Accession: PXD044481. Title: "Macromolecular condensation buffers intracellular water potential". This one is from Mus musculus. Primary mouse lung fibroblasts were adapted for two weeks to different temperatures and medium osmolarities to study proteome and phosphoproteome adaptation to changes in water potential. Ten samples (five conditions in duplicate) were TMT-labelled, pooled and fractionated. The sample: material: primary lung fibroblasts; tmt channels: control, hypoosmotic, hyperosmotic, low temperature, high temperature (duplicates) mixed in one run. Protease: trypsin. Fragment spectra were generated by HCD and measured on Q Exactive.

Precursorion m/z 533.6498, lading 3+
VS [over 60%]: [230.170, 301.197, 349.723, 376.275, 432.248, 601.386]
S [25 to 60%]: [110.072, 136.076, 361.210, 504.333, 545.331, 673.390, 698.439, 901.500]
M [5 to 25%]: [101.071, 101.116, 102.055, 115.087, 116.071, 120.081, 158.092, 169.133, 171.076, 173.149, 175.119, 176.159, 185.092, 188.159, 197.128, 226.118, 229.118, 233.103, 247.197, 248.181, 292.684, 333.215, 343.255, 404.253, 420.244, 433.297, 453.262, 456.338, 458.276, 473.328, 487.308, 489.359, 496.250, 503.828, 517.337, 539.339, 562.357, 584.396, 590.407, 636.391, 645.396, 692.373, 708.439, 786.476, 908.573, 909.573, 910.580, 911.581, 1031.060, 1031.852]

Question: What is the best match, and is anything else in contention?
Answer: {"(+229.16)-MALQLDPPQK(+229.16)": "almost certain"}

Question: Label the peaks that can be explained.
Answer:
mz,ion
376.28,y1
504.33,y2
601.39,y3
301.20,y3²⁺
698.44,y4
349.72,y4²⁺
361.21,b1
432.25,b2
545.33,b3
673.39,b4
786.48,b5
901.50,b6
487.31,y2-NH3
292.68,y3-NH3²⁺
333.22,a1
404.25,a2
517.34,a3
645.40,a4
226.12,PQ internal
229.12,LD internal
101.07,imm. Q
230.17,intact tag

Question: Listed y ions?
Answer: y1, y2, y3 and y4.

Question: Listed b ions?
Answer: b1, b2, b3, b4, b5 and b6.